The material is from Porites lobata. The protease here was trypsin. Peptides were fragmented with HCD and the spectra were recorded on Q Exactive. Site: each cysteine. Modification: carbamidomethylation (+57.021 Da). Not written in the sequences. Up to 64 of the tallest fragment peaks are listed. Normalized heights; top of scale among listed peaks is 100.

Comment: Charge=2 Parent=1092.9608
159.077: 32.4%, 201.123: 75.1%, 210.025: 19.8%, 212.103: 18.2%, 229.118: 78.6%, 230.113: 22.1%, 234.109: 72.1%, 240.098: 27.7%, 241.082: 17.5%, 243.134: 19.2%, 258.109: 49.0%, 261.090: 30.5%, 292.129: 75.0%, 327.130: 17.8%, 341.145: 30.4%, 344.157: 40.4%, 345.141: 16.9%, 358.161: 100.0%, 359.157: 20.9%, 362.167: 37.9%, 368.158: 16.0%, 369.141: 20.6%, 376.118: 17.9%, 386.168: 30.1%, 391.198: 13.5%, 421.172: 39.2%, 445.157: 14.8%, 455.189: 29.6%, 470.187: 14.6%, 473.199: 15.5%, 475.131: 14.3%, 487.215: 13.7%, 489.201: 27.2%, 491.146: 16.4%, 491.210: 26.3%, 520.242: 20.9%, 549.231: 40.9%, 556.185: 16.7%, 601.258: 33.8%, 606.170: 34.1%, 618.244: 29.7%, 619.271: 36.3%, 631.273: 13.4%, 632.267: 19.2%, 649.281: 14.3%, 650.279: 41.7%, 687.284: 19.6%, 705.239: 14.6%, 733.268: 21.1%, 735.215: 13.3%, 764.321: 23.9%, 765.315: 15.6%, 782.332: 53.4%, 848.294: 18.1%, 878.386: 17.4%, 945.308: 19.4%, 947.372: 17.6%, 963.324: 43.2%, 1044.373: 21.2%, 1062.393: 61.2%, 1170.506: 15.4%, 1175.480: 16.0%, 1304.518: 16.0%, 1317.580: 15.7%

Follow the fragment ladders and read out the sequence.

Precursor: m/z 1092.9608; charge: 2+; neutral mass: 2183.907 Da.

y ions: C-terminus first, starting mass water plus a proton (19.018):
y 234.109: +215.091 = a mass that would fit N + T, or Q + S
y 362.167: +128.058 = Q
y 491.210: +129.043 = E
y 619.271: +128.061 = Q
y 782.332: +163.061 = Y
From the end of the y ladder to the whole peptide (MH+): 1402.58 = a gap of unknown composition

Take a proton (1.007) as the start and read the b series from the N-terminus:
b2 229.118: +228.111 = a mass that would fit D + L/I, or E + V, or M + P
b3 358.161: +129.043 = E
b4 489.201: +131.040 = M
b5 618.244: +129.043 = E
b6 733.268: +115.024 = D
b7 848.294: +115.026 = D
b8 963.324: +115.030 = D
b9 1062.393: +99.069 = V
b10 1175.480: +113.087 = L/I
b11 1304.518: +129.038 = E

Between the cleavages of b 1304.518 and y 782.332, by the precursor mass: 99.07 = V

What the steps support is {228.111}EMEDDDVLEVYQEQ{215.091}; they leave the rest open. Any L could be I.

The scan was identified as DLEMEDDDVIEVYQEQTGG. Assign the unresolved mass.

DL weighs 228.111, for the gap of 228.111.
TGG weighs 215.091, for the gap of 215.091.
Whole peptide: calculated 2183.905 Da, measured 2183.907.

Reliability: 99%
Interpreted peaks: internal TG = 159.077; a_2 = 201.123; internal QT-H2O = 212.103; b_2 = 229.118; internal QT = 230.113; y_3 = 234.109; internal QE-H2O = 240.098; internal LE = 243.134; internal QE = 258.109; internal EM = 261.090; internal YQ = 292.129; internal EQT-H2O = 341.145; y_4-H2O = 344.157; y_4-NH3 = 345.141; b_3 = 358.161; internal EQT = 359.157; y_4 = 362.167; internal QEQ-H2O = 368.158; internal MED = 376.118; internal QEQ = 386.168; internal VYQ = 391.198; internal YQE = 421.172; internal DDDV = 445.157; y_5-H2O = 473.199; internal EDDD = 475.131; internal QEQT = 487.215; b_4 = 489.201; internal MEDD = 491.146; y_5 = 491.210; internal EVYQ = 520.242; internal YQEQ = 549.231; y_6-H2O = 601.258; b_5 = 618.244; y_6 = 619.271; b_6 = 733.268; y_7-H2O = 764.321; y_7 = 782.332; b_7 = 848.294; b_8-H2O = 945.308; b_8 = 963.324; b_9-H2O = 1044.373; b_9 = 1062.393; b_10 = 1175.480; b_11 = 1304.518